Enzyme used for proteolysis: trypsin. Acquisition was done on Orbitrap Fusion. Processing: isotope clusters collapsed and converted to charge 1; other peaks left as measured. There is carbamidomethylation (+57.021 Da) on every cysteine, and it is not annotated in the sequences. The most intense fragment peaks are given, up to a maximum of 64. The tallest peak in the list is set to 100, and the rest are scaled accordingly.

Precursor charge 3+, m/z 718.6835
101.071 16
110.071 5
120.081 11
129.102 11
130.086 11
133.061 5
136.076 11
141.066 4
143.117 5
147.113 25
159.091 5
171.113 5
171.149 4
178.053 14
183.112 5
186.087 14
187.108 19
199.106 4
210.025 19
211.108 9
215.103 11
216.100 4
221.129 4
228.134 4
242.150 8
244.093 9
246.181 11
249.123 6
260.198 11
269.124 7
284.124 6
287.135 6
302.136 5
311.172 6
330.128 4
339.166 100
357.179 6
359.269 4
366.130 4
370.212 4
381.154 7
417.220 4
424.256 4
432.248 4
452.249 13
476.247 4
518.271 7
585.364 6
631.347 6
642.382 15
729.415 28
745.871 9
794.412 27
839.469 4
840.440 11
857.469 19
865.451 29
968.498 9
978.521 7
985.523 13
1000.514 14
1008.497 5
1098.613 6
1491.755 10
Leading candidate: ANTFETPTGNLGFDEKGDLK
Confidence: high, 90%
Mods: none | Chemical formula: C94H144N24O34 | Monoisotopic mass: 2153.0277 Da | Error: +0.5 ppm | Intensity explained: 17% | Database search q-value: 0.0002 | Observed mass: 2153.029 Da | Order taken from the database: A1-N2, F4-T6, P7-L11, F13-K16, G17-D18
Identified fragments: immonium F = 120.081, y(1)-H2O+ = 129.102, y(1)-NH3+ = 130.086, y(1)+ = 147.113, b(2)+ = 186.087, y(2)+ = 260.198, b(3)-H2O+ = 269.124, b(3)+ = 287.135, y(4)+ = 432.248, y(8)++ = 476.247, y(14)++ = 745.871, y(9)+ = 1008.497